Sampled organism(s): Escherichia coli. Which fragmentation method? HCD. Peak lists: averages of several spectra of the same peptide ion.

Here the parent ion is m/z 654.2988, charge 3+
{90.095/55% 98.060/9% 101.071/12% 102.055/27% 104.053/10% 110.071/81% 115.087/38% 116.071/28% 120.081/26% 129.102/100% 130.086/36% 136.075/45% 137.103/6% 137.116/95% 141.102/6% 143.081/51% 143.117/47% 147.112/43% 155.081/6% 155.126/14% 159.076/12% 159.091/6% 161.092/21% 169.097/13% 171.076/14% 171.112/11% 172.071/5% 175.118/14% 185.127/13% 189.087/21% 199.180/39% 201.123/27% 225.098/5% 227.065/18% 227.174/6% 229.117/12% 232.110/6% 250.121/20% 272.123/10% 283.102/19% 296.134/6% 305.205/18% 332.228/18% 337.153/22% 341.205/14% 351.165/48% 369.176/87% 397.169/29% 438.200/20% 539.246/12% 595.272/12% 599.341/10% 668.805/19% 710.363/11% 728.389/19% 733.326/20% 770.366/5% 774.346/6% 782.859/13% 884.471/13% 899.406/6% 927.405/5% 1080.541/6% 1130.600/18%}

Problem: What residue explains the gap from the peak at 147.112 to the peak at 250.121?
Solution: Here the gap is 103.009, a match for cysteine (C) with its residue mass of 103.009.

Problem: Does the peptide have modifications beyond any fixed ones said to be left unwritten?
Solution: Yes, report cyclisation to pyroglutamate on E1.

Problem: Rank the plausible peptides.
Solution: E(-18.01)DGIVEFHRNNETTSCK, probability 0.99

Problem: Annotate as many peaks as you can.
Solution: 129.102 is y1-H2O, 369.176 is a4, 110.071 is H immonium, 147.112 is y1, 130.086 is y1-NH3, 397.169 is b4, 102.055 is E immonium, 120.081 is F immonium, 337.153 is y3, 250.121 is y2, 733.326 is y12^2, 438.200 is y4, 668.805 is y11^2, 227.065 is b2, 782.859 is y13^2, 595.272 is y10^2, 539.246 is y5, 774.346 is y13-NH3^2, 232.110 is y2-H2O

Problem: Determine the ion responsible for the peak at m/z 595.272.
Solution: For m/z 595.272, the assignment is y10^2: the last 10 residues (HRNNETTSCK), charge 2+.

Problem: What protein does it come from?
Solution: Metal-binding protein ZinT (zinT, P76344), residues 111 to 127.